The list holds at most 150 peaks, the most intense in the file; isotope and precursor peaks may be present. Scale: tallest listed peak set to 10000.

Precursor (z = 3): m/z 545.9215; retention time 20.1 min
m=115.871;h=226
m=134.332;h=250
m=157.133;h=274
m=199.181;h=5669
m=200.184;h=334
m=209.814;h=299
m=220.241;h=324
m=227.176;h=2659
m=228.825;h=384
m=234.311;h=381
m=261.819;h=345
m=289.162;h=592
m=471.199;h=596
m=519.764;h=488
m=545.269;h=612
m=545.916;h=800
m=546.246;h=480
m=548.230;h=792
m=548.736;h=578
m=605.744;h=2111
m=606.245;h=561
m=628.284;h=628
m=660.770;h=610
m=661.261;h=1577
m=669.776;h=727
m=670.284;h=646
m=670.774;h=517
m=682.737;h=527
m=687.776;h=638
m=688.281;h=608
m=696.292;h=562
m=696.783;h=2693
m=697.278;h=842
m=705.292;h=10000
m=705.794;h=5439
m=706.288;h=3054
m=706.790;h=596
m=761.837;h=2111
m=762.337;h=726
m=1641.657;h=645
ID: LLAQDSEHNHSDRN [very strong]
PTMs: none
Molecular formula: C65H102N24O26
Calculated monoisotopic mass: 1634.7397 Da
Matched intensity: 77%
From protein: Voltage-dependent L-type calcium channel subunit beta-3 (CACNB3, P54284)
Residues: 459-472
Ions assigned: 199.181 a2, 200.184 a2 M+1, 227.176 b2, 289.162 y2, 548.230 y9^2, 548.736 y9^2 M+1, 605.744 y10^2, 606.245 y10^2 M+1, 628.284 y5, 660.770 y11-18^2, 661.261 y11-17^2, 669.776 y11^2, 670.284 y11^2 M+1, 696.292 y12-18^2, 696.783 y12-17^2, 697.278 y12-17^2 M+1, 705.292 y12^2, 705.794 y12^2 M+1, 761.837 y13^2, 762.337 y13^2 M+1

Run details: Sample source (organism): Homo sapiens. Precursor fragmentation: HCD.